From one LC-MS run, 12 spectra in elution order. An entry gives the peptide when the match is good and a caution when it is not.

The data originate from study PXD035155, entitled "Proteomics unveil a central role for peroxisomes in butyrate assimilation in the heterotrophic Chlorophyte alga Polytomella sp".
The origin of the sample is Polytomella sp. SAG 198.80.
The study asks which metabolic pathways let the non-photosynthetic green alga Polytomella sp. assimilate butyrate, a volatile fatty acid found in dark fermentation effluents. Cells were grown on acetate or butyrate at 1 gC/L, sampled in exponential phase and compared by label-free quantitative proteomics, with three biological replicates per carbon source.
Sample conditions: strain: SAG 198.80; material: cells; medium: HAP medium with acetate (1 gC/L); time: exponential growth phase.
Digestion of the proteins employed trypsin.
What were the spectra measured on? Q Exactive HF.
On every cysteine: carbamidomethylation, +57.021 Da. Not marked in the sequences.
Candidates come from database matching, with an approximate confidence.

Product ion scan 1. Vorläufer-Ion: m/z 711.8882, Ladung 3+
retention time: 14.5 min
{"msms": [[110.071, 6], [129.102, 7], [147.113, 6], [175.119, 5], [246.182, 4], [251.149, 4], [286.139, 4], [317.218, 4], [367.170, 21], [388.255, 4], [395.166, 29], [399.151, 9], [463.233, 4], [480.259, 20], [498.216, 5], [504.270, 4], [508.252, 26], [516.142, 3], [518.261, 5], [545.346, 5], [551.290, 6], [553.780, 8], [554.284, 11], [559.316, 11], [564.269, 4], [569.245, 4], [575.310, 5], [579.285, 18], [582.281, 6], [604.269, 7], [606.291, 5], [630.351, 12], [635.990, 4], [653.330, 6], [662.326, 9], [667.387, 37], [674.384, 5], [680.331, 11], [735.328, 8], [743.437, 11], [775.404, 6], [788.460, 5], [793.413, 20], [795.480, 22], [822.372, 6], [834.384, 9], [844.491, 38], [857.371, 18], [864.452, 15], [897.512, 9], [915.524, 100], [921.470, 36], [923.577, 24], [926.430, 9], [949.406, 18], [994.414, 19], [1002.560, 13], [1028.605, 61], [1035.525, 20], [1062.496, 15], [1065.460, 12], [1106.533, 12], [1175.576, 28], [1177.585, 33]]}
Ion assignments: none
Assignment: not identified
Part of the spectrum fits: GEAHLATLAGNAAVK/2 at m/z 711.89, with 147.113 y1, 246.182 y2, 317.218 y3, 388.255 y4, 395.166 b4, 508.252 b5, 559.316 y6, 579.285 b6, 680.331 b7, 743.437 y8, 844.491 y9, 864.452 b9, 915.524 y10, 1028.605 y11, 1035.525 b11

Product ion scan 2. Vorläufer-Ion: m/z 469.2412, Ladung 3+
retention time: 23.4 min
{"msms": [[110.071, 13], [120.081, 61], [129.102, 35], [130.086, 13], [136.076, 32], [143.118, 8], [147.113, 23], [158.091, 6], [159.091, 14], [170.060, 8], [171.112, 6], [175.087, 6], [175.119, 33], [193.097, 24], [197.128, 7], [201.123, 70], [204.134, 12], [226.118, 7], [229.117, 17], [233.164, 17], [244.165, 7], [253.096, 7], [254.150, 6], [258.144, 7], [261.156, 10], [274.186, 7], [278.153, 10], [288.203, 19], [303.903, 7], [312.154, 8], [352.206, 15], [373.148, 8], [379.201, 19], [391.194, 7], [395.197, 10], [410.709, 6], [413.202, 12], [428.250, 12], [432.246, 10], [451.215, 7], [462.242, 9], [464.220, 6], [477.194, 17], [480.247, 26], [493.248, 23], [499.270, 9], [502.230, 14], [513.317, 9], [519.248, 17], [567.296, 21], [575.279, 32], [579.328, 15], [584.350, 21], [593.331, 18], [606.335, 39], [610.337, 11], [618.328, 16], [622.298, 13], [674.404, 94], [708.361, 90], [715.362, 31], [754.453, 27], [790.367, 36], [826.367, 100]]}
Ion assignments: none
Assignment: no peptide assigned

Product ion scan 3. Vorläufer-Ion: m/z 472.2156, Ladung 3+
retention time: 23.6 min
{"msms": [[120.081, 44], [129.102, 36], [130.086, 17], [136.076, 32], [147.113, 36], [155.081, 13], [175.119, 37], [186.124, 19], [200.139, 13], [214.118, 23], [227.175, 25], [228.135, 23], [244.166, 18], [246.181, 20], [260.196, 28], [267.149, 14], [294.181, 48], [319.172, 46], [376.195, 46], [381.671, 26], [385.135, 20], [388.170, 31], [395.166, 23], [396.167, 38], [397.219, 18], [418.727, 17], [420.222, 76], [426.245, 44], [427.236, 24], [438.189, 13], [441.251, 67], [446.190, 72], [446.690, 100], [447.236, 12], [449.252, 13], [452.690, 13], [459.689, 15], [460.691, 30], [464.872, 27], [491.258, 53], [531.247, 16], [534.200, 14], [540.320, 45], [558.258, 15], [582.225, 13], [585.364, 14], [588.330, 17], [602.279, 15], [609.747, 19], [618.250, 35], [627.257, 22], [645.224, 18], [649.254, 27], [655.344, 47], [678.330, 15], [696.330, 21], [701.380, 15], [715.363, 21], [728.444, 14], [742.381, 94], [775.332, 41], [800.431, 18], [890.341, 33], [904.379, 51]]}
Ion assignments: none
Assignment: none found

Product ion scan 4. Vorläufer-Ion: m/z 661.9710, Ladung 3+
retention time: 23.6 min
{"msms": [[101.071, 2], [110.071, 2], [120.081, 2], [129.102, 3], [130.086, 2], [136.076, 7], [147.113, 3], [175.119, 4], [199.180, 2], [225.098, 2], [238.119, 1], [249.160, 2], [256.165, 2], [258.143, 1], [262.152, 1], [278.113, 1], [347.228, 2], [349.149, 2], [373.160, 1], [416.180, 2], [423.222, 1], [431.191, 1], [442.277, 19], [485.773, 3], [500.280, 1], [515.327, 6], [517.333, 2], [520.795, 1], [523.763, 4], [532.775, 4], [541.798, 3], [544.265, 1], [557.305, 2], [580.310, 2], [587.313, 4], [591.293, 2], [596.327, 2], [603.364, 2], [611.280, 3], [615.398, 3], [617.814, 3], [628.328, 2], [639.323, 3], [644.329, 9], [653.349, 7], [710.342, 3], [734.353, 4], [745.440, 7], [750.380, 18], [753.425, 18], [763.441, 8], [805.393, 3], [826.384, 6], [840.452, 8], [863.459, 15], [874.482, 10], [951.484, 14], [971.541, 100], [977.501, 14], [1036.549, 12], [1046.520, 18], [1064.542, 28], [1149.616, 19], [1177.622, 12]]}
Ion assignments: none
Assignment: none found

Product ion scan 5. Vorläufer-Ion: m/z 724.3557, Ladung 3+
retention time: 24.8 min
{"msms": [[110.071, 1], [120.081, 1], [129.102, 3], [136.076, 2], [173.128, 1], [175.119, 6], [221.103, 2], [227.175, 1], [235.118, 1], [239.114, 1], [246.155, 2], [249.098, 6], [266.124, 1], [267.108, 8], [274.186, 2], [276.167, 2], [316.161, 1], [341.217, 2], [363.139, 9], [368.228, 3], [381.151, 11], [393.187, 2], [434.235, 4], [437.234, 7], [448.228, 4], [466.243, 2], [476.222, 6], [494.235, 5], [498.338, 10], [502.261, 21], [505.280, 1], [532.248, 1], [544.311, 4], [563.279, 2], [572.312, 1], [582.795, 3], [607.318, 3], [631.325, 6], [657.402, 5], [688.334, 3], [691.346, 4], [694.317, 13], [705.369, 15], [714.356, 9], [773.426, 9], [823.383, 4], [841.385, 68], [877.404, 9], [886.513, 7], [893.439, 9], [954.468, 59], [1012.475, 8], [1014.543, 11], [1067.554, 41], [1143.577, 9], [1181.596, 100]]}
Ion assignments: 175.119 y1, 276.167 y2, 502.261 y4, 877.404 y7, 110.071 imm(H), 120.081 imm(F), 136.076 imm(Y)
Assignment: KALQDM[+15.9949]PFPHIYPDPETR
How sure: toss-up, 45%
Not ruled out: other [toss-up, 55%]

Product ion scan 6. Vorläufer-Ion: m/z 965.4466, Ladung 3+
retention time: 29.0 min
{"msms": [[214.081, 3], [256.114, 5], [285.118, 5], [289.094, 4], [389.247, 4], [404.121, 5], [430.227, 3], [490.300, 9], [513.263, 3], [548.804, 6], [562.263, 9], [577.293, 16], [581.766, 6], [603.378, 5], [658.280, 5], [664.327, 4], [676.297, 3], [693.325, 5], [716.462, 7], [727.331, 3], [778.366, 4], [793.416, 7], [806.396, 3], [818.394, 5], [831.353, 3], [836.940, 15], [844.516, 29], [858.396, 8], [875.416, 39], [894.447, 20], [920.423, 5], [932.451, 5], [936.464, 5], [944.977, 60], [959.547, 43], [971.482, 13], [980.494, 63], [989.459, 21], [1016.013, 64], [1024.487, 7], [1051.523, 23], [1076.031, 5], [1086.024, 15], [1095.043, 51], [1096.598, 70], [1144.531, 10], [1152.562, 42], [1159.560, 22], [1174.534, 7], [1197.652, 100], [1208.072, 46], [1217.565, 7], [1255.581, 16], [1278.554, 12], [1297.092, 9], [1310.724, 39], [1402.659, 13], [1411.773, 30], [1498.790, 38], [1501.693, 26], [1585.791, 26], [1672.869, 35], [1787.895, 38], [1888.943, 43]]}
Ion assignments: none
Assignment: unknown

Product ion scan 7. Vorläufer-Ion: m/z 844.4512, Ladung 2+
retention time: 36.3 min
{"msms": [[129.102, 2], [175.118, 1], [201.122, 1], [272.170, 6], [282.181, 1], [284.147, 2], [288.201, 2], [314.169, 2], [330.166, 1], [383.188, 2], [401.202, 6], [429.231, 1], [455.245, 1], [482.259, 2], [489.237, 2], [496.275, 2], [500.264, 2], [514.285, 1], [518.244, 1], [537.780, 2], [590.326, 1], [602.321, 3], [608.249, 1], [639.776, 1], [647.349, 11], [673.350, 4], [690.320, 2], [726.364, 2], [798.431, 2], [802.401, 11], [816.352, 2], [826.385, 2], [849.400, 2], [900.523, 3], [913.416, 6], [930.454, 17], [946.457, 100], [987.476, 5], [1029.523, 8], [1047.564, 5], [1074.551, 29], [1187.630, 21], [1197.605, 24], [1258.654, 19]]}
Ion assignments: none
Assignment: unidentified

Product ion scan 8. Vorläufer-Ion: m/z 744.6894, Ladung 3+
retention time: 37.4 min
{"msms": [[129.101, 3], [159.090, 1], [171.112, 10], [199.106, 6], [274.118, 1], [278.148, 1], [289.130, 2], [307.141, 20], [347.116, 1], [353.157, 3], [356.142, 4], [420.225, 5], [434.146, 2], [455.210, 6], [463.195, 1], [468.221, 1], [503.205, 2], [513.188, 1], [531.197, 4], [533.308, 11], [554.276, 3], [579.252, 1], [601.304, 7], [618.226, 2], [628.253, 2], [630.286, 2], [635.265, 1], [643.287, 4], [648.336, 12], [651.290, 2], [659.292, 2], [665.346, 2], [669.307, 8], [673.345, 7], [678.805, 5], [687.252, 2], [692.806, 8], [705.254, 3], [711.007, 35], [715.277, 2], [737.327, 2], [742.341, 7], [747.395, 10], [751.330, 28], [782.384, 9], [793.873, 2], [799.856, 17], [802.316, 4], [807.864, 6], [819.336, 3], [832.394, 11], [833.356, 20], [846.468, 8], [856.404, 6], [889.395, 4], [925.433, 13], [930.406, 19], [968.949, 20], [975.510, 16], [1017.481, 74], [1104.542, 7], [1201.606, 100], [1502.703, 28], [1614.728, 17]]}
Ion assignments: none
Assignment: unassigned

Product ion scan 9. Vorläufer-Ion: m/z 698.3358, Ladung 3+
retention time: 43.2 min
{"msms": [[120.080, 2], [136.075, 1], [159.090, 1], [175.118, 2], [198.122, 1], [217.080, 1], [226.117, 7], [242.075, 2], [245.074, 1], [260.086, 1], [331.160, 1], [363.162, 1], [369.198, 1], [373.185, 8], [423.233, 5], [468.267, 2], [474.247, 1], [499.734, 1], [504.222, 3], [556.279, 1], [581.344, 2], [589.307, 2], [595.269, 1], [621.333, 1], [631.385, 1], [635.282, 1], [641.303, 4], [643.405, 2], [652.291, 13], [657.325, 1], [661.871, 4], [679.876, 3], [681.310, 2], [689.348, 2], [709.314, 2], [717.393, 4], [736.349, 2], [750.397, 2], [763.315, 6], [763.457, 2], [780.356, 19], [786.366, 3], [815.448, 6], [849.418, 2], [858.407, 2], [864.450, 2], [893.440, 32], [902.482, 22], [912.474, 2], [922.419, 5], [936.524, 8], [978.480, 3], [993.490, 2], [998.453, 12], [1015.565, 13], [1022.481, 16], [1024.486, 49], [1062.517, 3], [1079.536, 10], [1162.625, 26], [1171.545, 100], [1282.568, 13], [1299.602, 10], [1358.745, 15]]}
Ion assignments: none
Assignment: no confident match

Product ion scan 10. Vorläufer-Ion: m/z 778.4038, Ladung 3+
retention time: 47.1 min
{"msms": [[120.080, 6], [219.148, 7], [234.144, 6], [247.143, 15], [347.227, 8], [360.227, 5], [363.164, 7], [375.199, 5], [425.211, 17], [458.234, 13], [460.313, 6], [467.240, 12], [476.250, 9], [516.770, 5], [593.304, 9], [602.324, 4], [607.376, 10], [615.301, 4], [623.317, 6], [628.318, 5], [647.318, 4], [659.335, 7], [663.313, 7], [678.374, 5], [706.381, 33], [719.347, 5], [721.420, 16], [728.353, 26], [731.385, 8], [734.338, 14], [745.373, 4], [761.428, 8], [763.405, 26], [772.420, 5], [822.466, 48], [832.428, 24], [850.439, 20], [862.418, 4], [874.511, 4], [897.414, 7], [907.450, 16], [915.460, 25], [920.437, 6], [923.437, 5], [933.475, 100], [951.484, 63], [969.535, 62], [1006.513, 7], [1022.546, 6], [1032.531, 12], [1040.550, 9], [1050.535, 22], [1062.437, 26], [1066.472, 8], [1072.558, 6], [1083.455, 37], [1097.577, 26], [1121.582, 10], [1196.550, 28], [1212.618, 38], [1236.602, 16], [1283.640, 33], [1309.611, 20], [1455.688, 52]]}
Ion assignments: none
Assignment: no confident match

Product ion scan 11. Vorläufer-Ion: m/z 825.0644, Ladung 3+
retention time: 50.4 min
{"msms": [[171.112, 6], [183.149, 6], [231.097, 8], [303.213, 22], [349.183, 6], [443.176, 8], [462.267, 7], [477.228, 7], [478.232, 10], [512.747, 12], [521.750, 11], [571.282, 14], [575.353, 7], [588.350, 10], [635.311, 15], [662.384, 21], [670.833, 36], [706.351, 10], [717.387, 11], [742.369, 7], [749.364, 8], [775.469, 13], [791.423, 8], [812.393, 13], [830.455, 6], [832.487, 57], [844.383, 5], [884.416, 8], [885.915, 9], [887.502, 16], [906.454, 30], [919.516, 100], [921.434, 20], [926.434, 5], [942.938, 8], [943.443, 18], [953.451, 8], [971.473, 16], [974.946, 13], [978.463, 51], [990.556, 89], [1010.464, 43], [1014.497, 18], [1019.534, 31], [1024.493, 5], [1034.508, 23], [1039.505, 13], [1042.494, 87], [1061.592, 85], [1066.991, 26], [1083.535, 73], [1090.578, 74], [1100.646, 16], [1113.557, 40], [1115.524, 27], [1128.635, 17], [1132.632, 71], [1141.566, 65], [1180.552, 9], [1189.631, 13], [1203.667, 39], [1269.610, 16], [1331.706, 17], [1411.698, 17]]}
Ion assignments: none
Assignment: none found
Part of the spectrum fits: LLRPDCESAVQAAAASGLSLLSSR/3 at m/z 824.77, with 349.183 y3, 462.267 y4, 575.353 y5, 662.384 y6, 775.469 y7, 832.487 y8, 919.516 y9, 990.556 y10, 1042.494 b9, 1061.592 y11, 1132.632 y12, 1141.566 b10, 1203.667 y13, 1411.698 b13

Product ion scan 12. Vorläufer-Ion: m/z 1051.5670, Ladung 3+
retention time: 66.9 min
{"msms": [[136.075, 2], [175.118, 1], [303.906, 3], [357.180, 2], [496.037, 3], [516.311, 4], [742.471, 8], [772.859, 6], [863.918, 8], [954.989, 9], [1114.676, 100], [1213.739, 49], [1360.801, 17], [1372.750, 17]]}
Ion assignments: 175.118 y1, 516.311 y4, 742.471 y6, 1114.676 y10, 1213.739 y11, 1360.801 y12, 357.180 b4, 136.075 imm(Y)
Assignment: AVGESVEKPLEYYVNNFVGTTILLEVLR
How sure: very likely, 90%
Not ruled out: none found
Molecular formula: C145H230N34O44 | Precursor error: -0.4 ppm | Cleavages seen: 7 of 27 | Residues whose order the peaks leave open: A1-E4, S5-N16, G19-I22, E25-L27